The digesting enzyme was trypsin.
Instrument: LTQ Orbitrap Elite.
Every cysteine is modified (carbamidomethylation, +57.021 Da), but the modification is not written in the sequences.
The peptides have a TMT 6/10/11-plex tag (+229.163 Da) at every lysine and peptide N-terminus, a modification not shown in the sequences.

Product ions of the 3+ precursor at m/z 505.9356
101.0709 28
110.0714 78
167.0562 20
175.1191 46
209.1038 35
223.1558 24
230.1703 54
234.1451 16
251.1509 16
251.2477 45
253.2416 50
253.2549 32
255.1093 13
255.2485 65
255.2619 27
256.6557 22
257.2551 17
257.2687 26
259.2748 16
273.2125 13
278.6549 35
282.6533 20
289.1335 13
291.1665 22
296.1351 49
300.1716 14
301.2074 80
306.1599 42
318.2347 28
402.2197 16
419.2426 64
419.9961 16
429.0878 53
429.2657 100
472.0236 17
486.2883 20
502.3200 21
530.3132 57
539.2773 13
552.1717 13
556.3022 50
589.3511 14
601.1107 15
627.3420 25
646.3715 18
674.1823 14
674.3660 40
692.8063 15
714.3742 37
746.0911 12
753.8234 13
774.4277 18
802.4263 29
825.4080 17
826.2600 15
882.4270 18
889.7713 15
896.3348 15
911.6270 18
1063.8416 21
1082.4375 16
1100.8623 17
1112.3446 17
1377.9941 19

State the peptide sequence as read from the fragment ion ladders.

The precursor has m/z 505.9356 and charge 3+, which gives a neutral mass of 1514.785 Da.

y ions in order from the C-terminus, measured from water plus a proton (19.018):
y1 175.1191: +156.1013 = R
y2 306.1599: +131.0408 = M
y3 419.2426: +113.0827 = L/I
y4 556.3022: +137.0596 = H
y5 627.3420: +71.0398 = A
y6 714.3742: +87.0322 = S
MH+ exceeds the last y ion by 801.42, corresponding to residues not identified by this step

b ladder, read from the N-terminal end, beginning with a proton (1.007):
b1 301.2074: +300.2001 = A with the terminal +229.16
b2 429.2657: +128.0583 = Q
b3 530.3132: +101.0475 = T
b5 674.3660: +144.0528 = a gap (could be G + S, in either order)
b6 802.4263: +128.0603 = Q

Reading, N- to C-terminus: AQT[144.0528]QSAHLMR (unresolved stretches are given as masses). L = Leu or Ile.

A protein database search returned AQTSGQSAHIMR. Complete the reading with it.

SG accounts for the 144.0528 gap (calc. 144.053).
The peptide's calculated mass is 1514.783 Da.

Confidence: almost certain
Identified fragments:
175.12: y1
306.16: y2
419.24: y3
556.30: y4
278.65: y4(2+)
627.34: y5
714.37: y6
301.21: b1
429.27: b2
530.31: b3
674.37: b5
802.43: b6
289.13: y2-NH3
402.22: y3-NH3
539.28: y4-NH3
825.41: y7-NH3
882.43: y8-NH3
273.21: a1
502.32: a3
646.37: a5
774.43: a6
209.10: int AH
223.16: int HI-CO
251.15: int HI
296.14: int SAH
101.07: Imm-Q
110.07: Imm-H
230.17: tag ion